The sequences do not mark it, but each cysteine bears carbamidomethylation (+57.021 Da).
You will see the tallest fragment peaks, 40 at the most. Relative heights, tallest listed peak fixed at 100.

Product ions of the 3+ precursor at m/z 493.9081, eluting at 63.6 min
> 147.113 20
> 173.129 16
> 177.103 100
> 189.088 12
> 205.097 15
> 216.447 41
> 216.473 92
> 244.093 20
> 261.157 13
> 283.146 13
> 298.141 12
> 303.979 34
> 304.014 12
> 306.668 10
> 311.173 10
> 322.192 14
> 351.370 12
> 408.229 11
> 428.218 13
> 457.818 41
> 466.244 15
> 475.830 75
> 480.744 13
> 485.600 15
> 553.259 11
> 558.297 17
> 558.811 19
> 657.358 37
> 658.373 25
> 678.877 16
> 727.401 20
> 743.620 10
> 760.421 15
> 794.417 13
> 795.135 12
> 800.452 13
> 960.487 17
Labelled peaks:
mz,ion
147.113,y1
177.103,a2
205.097,b2
261.157,y2
322.192,int AHI
408.229,y3
480.744,y8^2
658.373,y5
800.452,y7
960.487,y8
Possible sequences:
1. GFDTVCAAHIFNK: secure
Mods: only the fixed ones | Monoisotopic mass: 1478.6976 Da | Intensity explained: 28% | Cleavages seen: 7 of 12 | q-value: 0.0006 | Order not fixed by the main ion series: G1-F2, D3-V5, H9-I10

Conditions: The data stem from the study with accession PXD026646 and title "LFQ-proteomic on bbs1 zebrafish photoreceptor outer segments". The sample was prepared from Danio rerio. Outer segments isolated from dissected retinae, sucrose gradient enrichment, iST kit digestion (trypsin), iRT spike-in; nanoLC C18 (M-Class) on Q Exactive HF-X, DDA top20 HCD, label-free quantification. Recorded for this sample: material: photoreceptor outer segments (retina); genotype: bbs1 knockout; time: adult, 5 months; extract: sucrose gradient enriched outer segments. The protease used was trypsin. Ions fragmented via HCD.